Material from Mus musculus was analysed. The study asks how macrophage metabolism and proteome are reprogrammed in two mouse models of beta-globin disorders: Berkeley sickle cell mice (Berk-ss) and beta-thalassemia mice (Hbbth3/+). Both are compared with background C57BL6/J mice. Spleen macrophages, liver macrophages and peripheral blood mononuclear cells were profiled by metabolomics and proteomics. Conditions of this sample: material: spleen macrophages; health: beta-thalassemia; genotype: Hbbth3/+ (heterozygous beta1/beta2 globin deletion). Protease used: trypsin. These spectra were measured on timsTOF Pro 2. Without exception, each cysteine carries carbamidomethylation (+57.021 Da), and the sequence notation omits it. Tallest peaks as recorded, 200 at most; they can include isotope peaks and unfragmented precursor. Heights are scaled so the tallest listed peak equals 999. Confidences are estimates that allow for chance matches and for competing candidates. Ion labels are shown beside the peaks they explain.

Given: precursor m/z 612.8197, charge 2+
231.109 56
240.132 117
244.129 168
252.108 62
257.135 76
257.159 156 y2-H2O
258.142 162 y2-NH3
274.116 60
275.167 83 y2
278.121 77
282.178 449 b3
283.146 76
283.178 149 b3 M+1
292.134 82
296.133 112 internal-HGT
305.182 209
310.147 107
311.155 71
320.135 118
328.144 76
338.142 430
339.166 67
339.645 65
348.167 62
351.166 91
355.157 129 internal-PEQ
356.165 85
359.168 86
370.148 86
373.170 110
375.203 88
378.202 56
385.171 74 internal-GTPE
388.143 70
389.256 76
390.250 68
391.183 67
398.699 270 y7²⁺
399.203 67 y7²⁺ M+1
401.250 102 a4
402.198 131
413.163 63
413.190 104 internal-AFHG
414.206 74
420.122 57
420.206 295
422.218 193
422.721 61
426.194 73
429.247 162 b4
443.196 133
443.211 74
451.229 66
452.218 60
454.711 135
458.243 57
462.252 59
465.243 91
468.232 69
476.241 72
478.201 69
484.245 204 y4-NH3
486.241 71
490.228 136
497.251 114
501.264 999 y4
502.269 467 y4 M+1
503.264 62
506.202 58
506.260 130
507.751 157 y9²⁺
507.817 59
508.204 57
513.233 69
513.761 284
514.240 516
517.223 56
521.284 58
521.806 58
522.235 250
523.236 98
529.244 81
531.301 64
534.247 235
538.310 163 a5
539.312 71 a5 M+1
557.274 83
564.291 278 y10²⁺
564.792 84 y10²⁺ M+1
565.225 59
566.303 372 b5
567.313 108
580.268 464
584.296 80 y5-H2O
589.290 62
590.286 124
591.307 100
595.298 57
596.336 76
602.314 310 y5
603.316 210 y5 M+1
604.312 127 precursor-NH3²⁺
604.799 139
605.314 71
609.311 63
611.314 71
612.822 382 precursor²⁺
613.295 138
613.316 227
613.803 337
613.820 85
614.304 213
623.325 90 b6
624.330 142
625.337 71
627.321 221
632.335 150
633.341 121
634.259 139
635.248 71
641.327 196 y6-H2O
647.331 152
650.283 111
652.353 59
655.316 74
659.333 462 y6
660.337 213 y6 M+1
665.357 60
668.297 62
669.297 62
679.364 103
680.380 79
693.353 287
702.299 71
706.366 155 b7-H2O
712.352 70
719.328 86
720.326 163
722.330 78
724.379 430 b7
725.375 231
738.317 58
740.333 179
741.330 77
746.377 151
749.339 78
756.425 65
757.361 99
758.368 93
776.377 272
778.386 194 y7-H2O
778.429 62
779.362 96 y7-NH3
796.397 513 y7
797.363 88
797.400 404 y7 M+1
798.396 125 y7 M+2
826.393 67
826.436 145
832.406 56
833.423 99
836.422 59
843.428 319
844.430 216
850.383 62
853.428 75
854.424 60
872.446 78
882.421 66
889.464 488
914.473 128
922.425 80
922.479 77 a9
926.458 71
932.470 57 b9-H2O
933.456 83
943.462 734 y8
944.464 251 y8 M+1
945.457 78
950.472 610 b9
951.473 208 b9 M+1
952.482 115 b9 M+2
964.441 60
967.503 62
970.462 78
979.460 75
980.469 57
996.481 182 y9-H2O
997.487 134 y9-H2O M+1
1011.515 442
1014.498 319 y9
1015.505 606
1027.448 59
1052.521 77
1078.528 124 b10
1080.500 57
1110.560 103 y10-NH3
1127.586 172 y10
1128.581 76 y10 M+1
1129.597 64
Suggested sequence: PLAFHGTPEQK (prob. 0.99)
Modifications: none | Chemical formula: C56H85N15O16 | Mass error: -4.1 ppm | Intensity explained: 41% | From protein: Beta-hexosaminidase subunit alpha (Hexa, P29416) | Species: Mus musculus | Residues the ladder does not order: P8-E9